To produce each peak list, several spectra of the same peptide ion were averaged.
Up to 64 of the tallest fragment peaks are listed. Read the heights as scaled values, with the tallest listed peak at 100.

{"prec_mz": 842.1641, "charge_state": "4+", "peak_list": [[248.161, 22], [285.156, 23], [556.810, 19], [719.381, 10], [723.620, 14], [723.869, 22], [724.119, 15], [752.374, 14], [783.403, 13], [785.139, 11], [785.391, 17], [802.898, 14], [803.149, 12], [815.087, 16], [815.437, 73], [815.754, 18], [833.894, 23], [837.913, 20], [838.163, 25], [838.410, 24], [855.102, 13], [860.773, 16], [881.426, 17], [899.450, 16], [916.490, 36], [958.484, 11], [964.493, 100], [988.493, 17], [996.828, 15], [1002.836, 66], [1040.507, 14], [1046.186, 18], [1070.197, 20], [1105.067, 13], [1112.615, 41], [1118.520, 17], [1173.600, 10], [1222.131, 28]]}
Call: GTAMNPVDHPHGGGEGRNFGKHPVTPWGVQTK, probability 0.90
Calculated monoisotopic mass: 3364.6272 Da
Intensity explained: 46%
Backbone bonds with an ion: 9 of 31
From protein: Large ribosomal subunit protein uL2 (rplB, P60422)
Residues: 222-253
Species: Escherichia coli
Matched peaks:
y2	248.161
y7	815.437
y8	916.490
y10	1112.615
y10++	556.810
y21++	1105.067
y22++	1173.600
y23++	1222.131
y23+++	815.087
y24+++	860.773
y29+++	1046.186
b22-H2O++	1118.520
parent-NH3++++	837.913
internal GVQ	285.156
parent-NH3++++ iso1	838.163
parent-NH3++++ iso2	838.410

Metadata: The sample was obtained from Escherichia coli. Fragmented using HCD.